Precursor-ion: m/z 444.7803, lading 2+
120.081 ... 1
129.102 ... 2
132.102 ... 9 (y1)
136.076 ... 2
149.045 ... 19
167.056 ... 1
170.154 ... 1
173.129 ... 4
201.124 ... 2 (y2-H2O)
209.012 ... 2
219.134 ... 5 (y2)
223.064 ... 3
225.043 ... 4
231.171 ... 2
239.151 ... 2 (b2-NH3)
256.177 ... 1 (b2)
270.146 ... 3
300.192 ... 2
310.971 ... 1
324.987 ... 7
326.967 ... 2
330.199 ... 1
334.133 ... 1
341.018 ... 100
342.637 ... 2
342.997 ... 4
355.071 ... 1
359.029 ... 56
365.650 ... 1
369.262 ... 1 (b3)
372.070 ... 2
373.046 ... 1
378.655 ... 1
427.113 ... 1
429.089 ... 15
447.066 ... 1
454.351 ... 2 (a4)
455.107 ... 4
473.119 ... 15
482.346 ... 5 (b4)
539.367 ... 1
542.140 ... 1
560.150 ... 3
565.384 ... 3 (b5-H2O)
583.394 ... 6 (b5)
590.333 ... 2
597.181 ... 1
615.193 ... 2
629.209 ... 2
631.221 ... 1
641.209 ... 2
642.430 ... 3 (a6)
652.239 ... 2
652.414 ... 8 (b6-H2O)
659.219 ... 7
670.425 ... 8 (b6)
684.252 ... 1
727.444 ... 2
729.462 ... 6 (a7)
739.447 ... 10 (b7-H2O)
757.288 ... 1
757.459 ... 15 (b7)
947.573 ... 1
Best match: VRLITSSL
Reliability: very high
Modifications: none; Chemical formula: C39H73N11O12; Calculated monoisotopic mass: 887.5440 Da; Mass error: +2.3 ppm; Backbone bonds with an ion: 6 of 7; From protein: ATP-dependent clpX-like chaperone, mitochondrial (CLPX, O76031); Species: Homo sapiens

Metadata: This sample is of Homo sapiens origin. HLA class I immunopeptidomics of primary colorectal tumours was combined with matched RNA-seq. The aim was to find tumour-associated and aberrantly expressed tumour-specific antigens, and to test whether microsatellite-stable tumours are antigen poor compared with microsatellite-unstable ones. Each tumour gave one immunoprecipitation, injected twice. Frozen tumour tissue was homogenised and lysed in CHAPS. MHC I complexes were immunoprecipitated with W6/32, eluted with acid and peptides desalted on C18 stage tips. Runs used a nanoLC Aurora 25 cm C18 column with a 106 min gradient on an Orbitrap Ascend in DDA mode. Recorded for this sample: material: primary tumor tissue (colon); clinical group: colorectal adenocarcinoma; extract: HLA class I peptides (W6/32 immunoprecipitation). The peptides were not produced by a protease digestion step. The experiment used Orbitrap Ascend as its mass spectrometer.